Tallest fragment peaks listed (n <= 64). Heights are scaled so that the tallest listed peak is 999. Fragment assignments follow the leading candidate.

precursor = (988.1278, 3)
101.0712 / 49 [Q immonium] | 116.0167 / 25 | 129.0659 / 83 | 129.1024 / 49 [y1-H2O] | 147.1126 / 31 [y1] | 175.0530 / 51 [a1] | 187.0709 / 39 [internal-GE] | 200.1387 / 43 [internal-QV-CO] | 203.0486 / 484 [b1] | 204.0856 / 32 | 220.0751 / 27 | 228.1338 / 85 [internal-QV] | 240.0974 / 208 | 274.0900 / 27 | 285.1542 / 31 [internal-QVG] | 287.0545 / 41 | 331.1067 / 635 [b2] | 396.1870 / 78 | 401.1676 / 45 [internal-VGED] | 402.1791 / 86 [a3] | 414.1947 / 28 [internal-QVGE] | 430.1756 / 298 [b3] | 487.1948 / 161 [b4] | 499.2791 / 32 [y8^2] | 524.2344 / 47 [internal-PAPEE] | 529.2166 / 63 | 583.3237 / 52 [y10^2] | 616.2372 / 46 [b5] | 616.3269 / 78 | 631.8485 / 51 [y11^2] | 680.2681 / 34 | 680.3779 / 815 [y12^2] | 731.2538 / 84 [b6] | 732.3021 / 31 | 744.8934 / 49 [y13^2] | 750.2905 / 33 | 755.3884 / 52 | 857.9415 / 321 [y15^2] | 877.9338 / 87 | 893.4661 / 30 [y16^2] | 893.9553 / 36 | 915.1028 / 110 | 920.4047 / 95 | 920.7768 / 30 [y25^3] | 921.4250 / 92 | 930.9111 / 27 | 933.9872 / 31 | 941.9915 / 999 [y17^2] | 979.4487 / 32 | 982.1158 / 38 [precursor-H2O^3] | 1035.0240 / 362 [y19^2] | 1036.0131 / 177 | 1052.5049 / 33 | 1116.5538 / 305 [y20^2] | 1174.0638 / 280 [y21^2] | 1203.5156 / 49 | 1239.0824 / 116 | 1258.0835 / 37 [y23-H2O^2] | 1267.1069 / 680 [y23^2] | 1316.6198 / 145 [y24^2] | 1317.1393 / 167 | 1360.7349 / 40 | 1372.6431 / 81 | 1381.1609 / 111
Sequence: [Acetyl]-C[Carbamidomethyl]QVGEDYGEPAPEEPPPAPRPSREQK
Estimated confidence: 99%
Monoisotopic mass: 2961.3563 Da | Precursor error: +1.8 ppm | Cleavages seen: 16 of 25 | Protein: Cytoplasmic tRNA 2-thiolation protein 2 (CTU2, Q2VPK5) | Residues: 2-27 | Organism: Homo sapiens | Order taken from the database: G8-E9, P12-E13, P17-A18, P19-Q25

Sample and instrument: This one is from Homo sapiens. The sample: material: colorectal tissue, microdissected cells (FFPE); clinical group: adenoma. Protease for the digest: trypsin. Fragmentation was carried out by HCD.